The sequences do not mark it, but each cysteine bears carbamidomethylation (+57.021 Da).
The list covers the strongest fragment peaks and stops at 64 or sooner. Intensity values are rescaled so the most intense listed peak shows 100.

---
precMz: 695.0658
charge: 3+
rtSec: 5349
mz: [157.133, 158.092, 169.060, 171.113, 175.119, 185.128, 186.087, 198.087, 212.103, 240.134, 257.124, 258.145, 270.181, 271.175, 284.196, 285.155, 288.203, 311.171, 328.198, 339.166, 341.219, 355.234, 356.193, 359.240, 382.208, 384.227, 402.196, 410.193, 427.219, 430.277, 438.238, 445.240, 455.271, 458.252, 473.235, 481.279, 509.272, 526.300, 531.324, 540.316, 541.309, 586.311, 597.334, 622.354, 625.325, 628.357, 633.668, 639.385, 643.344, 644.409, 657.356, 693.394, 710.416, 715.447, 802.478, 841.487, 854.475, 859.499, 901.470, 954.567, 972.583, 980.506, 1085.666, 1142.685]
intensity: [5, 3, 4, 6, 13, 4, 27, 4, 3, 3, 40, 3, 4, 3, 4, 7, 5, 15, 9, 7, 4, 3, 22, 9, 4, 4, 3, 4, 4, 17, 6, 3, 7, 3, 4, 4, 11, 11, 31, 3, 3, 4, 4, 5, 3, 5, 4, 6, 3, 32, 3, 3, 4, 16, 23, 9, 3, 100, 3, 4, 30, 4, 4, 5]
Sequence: ANAVVAIAGSSGLIGSALTAALR
How sure: 99%
Mods: none
Molecular formula: C90H159N27O29
Mass error: -2.0 ppm
From protein: Epimerase family protein Rv2216 (Rv2216, P9WGP7)
Organism: Mycobacterium tuberculosis
Observed mass: 2082.176 Da
Order taken from the database: A1-N2, V5-A6, G9-S10
Labelled peaks:
internal AI-CO 157.13
a2 158.09
b2-NH3 169.06
internal AV 171.11
y1 175.12
internal AI 185.13
b2 186.09
internal SGL-H2O 240.13
b3 257.12
internal SGL 258.15
internal AVV 270.18
y2-NH3 271.18
internal VAI 284.20
internal NAV 285.16
y2 288.20
a4 328.20
b4-NH3 339.17
internal AVVA 341.22
internal VAIA 355.23
b4 356.19
y3 359.24
internal NAVV 384.23
y4 430.28
b5-NH3 438.24
b6-NH3 509.27
b6 526.30
y5 531.32
b7-NH3 622.35
b7 639.39
y6 644.41
b8-NH3 693.39
b8 710.42
y7 715.45
y8 802.48
y9-H2O 841.49
b10 854.48
y9 859.50
y10-H2O 954.57
y10 972.58
b12-H2O 980.51
y11 1085.67
y12 1142.69

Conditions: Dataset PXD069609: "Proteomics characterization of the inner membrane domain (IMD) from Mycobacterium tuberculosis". The sample originates from Mycobacterium tuberculosis TBR27. The sample: material: inner membrane domain fraction; medium: Middlebrook 7H9 with OADC. Proteins were cut into peptides with trypsin. The instrument was Q Exactive.